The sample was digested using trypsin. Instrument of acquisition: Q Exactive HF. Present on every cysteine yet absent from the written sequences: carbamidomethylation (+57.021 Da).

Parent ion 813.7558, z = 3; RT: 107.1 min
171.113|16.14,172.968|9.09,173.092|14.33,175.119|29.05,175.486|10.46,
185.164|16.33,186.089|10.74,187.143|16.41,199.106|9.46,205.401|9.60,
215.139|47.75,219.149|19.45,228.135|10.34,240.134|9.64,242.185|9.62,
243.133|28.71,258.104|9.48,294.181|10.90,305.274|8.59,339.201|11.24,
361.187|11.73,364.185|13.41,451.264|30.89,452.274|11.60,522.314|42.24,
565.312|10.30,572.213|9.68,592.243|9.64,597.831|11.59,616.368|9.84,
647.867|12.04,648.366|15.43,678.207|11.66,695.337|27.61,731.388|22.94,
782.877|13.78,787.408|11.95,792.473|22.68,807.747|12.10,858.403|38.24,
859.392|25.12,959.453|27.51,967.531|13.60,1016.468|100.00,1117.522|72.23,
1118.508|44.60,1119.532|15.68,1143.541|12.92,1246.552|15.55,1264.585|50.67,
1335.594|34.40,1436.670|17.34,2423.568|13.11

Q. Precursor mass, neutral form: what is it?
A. With 1.00728 as the proton mass, (m/z − 1.00728) × 3 = 2438.246 Da.

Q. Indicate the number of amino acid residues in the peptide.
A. 20 amino acid residues.

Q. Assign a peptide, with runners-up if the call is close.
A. {"ELLKYDKITAFTGTYEDYLR": 0.99}

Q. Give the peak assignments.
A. 173.09 [int(TA)], 175.12 [y1], 215.14 [a2], 242.19 [int(LK)], 243.13 [b2], 451.26 [y3], 695.34 [y5], 807.75 [prec-18^3], 858.40 [y6], 959.45 [y7], 1016.47 [y8], 1117.52 [y9], 1264.59 [y10], 1436.67 [y12]

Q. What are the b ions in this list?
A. b2.

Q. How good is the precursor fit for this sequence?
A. Calculation gives m/z 813.7529, hence an error of +3.5 ppm.